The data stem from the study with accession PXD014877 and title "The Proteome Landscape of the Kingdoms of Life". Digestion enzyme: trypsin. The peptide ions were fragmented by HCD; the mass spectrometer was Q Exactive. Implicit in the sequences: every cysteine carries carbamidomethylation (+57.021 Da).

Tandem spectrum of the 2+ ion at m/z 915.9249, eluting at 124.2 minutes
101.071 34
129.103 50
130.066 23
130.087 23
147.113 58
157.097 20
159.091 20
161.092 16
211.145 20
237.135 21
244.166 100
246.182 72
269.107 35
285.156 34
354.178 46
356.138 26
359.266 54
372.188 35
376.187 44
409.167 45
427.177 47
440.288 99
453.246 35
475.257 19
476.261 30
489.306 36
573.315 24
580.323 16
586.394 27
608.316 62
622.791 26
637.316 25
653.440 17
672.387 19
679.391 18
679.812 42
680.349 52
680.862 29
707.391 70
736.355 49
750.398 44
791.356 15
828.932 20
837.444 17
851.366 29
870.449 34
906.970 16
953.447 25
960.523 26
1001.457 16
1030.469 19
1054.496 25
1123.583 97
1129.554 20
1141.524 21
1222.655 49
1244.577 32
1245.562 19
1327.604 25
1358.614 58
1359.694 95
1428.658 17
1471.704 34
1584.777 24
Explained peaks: 161.092 y(2) +AA, 953.447 b(8), 1054.496 b(9) +T, 1141.524 b(10) +S, 1327.604 b(11) +W, 1428.658 b(12) +T, 791.356 b(15)-H2O^2, 101.071 imm Q, 159.091 imm W
Call: SDQYGRVFTSWTGGGAAA (confidence 90%)
Mods: none
Molecular formula: C80H115N23O27
Monoisotopic mass: 1829.8333 Da
Precursor error: +1.1 ppm
Share of listed intensity explained: 9%
Species: Achromobacter lyticus
Measured neutral mass: 1829.835 Da
Order not shown by the fragments: S1-F8, G13-A16